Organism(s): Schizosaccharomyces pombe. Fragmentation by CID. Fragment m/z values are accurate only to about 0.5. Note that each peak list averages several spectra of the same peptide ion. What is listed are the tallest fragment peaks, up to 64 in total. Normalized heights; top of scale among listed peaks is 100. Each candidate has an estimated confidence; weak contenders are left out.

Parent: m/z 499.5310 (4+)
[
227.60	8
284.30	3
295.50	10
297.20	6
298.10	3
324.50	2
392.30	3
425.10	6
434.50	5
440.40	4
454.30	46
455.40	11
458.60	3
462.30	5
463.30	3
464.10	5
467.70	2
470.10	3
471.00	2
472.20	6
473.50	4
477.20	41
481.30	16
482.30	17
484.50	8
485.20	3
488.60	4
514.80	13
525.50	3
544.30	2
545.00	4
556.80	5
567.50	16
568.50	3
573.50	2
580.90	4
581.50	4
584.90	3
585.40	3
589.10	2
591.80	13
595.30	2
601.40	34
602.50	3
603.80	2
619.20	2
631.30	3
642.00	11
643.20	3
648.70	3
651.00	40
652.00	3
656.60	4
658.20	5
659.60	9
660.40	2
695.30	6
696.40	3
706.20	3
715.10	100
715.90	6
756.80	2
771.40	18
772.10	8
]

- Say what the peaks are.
  454.30 (y4); 455.40 (y4 iso1); 477.20 (b13^3); 514.80 (b14^3); 567.50 (y5); 568.50 (y5 iso1); 595.30 (b5); 642.00 (b12-H2O^2 or y12-NH3^2); 715.10 (b13^2); 771.40 (b14^2)

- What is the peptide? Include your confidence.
  LNDDHTVHGVLVQLPLPK
Probability correct: 0.99

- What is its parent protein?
  C-1-tetrahydrofolate synthase, mitochondrial (ade9, O43007), residues 120 to 137.

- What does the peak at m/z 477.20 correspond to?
  It is b13^3 at m/z 477.20: the first 13 residues (LNDDHTVHGVLVQ), charge 3+.

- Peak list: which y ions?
  y4 and y5.